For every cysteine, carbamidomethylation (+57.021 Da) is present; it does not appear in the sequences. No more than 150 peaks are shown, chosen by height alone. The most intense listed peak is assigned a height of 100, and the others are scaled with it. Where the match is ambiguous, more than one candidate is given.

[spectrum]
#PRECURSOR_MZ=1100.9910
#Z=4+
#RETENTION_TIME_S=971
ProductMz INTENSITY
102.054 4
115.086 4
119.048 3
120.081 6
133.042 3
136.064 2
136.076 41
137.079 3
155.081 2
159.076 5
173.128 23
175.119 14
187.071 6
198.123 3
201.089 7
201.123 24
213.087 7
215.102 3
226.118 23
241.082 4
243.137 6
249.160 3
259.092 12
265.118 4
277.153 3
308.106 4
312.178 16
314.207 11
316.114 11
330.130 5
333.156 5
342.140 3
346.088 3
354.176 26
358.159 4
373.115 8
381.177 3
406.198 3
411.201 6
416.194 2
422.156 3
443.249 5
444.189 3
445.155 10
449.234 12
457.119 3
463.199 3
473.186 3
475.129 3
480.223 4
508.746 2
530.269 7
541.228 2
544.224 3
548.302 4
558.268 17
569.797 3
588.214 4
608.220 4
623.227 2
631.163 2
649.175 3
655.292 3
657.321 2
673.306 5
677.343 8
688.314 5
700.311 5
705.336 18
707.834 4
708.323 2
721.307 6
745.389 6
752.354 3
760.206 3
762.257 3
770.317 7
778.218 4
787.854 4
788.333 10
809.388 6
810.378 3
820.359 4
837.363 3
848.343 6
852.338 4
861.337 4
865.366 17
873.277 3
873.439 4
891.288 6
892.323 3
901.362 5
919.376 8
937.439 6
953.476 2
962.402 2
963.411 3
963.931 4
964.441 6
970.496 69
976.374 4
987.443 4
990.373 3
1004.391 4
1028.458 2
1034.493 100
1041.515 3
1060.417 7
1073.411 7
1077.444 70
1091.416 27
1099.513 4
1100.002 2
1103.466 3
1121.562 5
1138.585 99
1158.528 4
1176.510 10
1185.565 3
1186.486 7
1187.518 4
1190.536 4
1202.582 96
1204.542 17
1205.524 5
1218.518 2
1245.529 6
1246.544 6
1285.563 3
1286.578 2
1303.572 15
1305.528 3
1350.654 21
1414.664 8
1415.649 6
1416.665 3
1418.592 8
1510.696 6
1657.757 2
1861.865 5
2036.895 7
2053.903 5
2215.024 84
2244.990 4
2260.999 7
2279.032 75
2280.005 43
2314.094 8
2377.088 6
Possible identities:
1. SLLEDDDMGDLVDAEEYLVPQQGFFCPDPAPGAGGM[+15.9949]VHHR: high
Modified residues: oxidation on M36
Calculated monoisotopic mass: 4399.9460 Da
Precursor mass error: -2.5 ppm
Backbone bonds with an ion: 25 of 39
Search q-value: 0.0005
Observed mass: 4399.935 Da
Residues whose order the peaks leave open: S1-L2, L11-V12, A14-V19, P20-Q21, G23-F25, P27-D28, P29-A30, G32-A33, G35-M36
Interpreted peaks: {"1034.493": "y10", "1138.585": "y12-CH4SO", "1202.582": "y12", "2215.024": "y21-CH4SO", "2279.032": "y21", "970.496": "y10-CH4SO", "136.076": "Y immonium", "1091.416": "b10", "354.176": "internal-PQQ", "201.123": "b2", "173.128": "a2", "226.118": "internal-PQ", "705.336": "internal-PQQGFF", "558.268": "b5", "312.178": "y2", "1303.572": "b12", "175.119": "y1", "449.234": "y3", "259.092": "internal-EE", "314.207": "b3", "316.114": "internal-DAE", "445.155": "internal-DAEE", "788.333": "b7", "1414.664": "y14", "2314.094": "y22-CH4SO", "919.376": "b8", "373.115": "internal-CPD", "1418.592": "b13", "770.317": "b7-H2O", "201.089": "internal-AE", "1186.486": "b11-H2O", "1073.411": "b10-H2O", "2036.895": "y19-NH3", "213.087": "internal-PD", "2260.999": "y21-H2O", "809.388": "y7", "411.201": "internal-PQQG", "120.081": "F immonium", "1510.696": "y15-CH4SO", "187.071": "internal-DA", "937.439": "y9", "745.389": "y7-CH4SO", "901.362": "b8-H2O", "673.306": "b6", "330.130": "internal-AEE", "443.249": "b4", "333.156": "internal-QGF", "159.076": "internal-DA-CO", "2053.903": "y19", "241.082": "internal-EE-H2O", "102.054": "E immonium", "787.854": "y15^2", "358.159": "internal-LED", "707.834": "y14^2", "976.374": "b9", "480.223": "internal-QGFF", "308.106": "internal-FC", "873.439": "y9-CH4SO", "548.302": "y4", "752.354": "y6", "473.186": "internal-LEDD", "1285.563": "b12-H2O", "215.102": "internal-VD", "133.042": "C(cam) immonium", "346.088": "internal-DDD", "422.156": "internal-EEY", "381.177": "internal-PDPA", "198.123": "internal-PQ-CO", "406.198": "internal-EYL", "1185.565": "y12-NH3", "249.160": "internal-YL-CO", "277.153": "internal-YL", "475.129": "internal-EDDD", "655.292": "b6-H2O", "963.411": "y18^2", "137.079": "Y immonium 13C", "1657.757": "y16-CH4SO", "155.081": "internal-PG"}

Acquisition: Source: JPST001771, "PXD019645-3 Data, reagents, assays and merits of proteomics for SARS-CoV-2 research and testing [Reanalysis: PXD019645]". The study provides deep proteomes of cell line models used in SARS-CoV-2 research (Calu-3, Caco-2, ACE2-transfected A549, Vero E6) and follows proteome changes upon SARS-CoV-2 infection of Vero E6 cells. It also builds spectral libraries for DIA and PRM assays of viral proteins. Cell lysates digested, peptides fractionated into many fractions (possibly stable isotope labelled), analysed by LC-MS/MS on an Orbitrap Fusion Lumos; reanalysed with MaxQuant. Sample conditions: material: cells. Digestion enzyme: trypsin. For these measurements the instrument was Orbitrap Fusion Lumos.